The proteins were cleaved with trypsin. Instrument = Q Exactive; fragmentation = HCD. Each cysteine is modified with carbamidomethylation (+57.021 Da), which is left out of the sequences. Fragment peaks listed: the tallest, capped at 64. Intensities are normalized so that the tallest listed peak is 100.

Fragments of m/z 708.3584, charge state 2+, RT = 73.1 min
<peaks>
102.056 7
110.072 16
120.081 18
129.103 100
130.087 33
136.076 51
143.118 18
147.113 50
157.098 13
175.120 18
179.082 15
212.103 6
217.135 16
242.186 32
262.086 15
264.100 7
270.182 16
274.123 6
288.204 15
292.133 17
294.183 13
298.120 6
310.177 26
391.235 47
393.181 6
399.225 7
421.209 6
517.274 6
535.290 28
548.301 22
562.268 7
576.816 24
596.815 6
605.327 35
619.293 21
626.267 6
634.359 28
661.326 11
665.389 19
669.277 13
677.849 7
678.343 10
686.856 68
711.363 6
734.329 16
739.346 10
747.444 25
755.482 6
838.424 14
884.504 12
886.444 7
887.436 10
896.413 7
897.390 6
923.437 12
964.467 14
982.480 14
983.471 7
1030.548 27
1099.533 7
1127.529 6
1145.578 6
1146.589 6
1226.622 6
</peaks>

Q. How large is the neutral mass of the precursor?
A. 1414.702 Da, found by subtracting 1.00728 from the m/z and multiplying the difference by 2.

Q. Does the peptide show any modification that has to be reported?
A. Yes, the peptide is modified: carbamylation on the N-terminus.

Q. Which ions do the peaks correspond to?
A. 129.103 y(1)-H2O | 136.076 Imm-Y | 147.113 y(1) | 391.235 y(3) | 605.327 y(12)²⁺ | 130.087 y(1)-NH3 | 634.359 y(6) | 535.290 y(5) | 747.444 y(7) | 576.816 y(11)²⁺ | 548.301 y(10)²⁺ | 120.081 Imm-F | 110.072 Imm-H | 270.182 int. IVG | 179.082 a(1) | 669.277 b(6) | 294.183 y(2) | 157.098 int. VG | 884.504 y(8) | 264.100 b(2) | 212.103 int. PN | 596.815 y(12)-NH3²⁺

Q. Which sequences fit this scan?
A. (carb)-YGGPNHIVGSPFK, 90%